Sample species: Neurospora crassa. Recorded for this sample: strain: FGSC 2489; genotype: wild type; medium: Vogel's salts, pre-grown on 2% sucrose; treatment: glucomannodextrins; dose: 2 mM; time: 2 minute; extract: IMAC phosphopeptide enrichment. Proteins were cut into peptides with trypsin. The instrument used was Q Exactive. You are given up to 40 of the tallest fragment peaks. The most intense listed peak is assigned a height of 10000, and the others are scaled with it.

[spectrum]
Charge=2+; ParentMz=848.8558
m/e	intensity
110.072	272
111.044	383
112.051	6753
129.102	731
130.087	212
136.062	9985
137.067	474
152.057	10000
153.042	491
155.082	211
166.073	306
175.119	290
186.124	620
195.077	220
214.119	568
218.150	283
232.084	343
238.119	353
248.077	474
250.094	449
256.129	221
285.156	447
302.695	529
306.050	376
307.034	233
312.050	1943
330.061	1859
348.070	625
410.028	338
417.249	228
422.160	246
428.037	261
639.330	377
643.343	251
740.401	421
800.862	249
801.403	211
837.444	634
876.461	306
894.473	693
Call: S[Phospho]AT[Phospho]PGTQGPPPEAQAK (confidence 75%); SAT[Phospho]PGT[Phospho]QGPPPEAQAK (confidence 10%)
The site of the modification is ambiguous.
Source protein: mRNA-capping enzyme subunit beta (NCU09449, Q7S0G4)
Residues: 735-750
Organism: Neurospora crassa
Observed mass: 1695.697 Da
Peak annotations, assuming the first:
- 129.102: y1-H2O
- 130.087: y1-NH3
- 218.150: y2
- 417.249: y4
- 639.330: y13 2+
- 643.343: y6
- 740.401: y7
- 837.444: y8
- 876.461: y9-H2O
- 894.473: y9